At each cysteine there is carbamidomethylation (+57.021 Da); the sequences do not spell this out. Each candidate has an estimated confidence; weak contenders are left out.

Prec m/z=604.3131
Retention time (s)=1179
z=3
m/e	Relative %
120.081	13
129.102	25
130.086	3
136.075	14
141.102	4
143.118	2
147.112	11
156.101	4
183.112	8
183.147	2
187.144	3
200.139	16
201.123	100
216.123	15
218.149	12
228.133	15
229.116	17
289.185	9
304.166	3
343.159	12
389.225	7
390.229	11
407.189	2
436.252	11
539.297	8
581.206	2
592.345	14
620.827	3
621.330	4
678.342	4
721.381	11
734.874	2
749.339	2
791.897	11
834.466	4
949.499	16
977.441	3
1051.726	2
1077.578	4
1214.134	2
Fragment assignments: 147.112 (y1), 218.149 (y2), 289.185 (y3), 436.252 (y4), 592.345 (y6), 721.381 (y7), 834.466 (y8), 949.499 (y9), 1077.578 (y10), 539.297 (y10 2+), 620.827 (y11 2+), 678.342 (y12 2+), 791.897 (y14 2+), 229.116 (b2), 343.159 (b3), 129.102 (y1-H2O), 130.086 (y1-NH3), 200.139 (y2-H2O), 201.123 (a2), 228.133 (internal IN), 304.166 (internal GVF), 407.189 (internal DYK), 120.081 (Imm-F), 136.075 (Imm-Y), 621.330 (y11 2+ iso1)
Match: DINLDYKDIEGVFAAK
Match confidence: 99%
Other candidates: -
PTMs: none; Precursor error: +1.4 ppm; Protein match: Formin-A (forA, Q54WH2); Location: 797-812; Protein's organism: Dictyostelium discoideum; Precursor neutral mass: 1809.917 Da; Order not shown by the fragments: D1-I2, G11-V12

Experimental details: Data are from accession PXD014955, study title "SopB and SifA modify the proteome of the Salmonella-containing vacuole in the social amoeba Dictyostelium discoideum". Species listed for the study: Dictyostelium discoideum and Salmonella enterica subsp. enterica serovar Typhimurium str. 14028S. Sample conditions: fraction: gel slice 3. Proteins were cut into peptides with trypsin. Fragmentation by HCD; spectra measured on Q Exactive.